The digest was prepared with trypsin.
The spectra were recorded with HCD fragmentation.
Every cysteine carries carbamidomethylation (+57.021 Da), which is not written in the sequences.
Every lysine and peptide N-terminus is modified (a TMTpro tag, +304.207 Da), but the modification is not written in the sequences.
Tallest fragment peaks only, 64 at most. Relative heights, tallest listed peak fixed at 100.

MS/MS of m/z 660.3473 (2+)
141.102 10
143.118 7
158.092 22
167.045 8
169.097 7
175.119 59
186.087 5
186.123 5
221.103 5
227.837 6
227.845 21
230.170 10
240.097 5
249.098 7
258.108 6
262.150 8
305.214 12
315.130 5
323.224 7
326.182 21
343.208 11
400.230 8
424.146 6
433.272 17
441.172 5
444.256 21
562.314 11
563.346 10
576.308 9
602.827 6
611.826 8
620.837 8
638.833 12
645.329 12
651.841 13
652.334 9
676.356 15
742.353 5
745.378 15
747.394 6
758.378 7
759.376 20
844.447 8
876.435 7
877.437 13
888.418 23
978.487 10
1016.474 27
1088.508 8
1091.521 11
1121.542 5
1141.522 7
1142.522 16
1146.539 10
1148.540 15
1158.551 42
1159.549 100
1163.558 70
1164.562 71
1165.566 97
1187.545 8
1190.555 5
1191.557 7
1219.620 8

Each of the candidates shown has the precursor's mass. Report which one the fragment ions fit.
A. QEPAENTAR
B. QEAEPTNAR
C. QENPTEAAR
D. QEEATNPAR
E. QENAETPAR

Answer: E
b and y ions that find a matching peak: 4 for A, 4 for B, 5 for C, 5 for D and 9 for E.

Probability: 0.99
Peak annotations: y1-NH3 158.092, y1 175.119, tag ion 305.214, int(ENA) 315.130, y3-NH3 326.182, y3 343.208, b1 433.272, y4 444.256, b2 562.314, b3 676.356, b4 747.394, y7 758.378, b5 876.435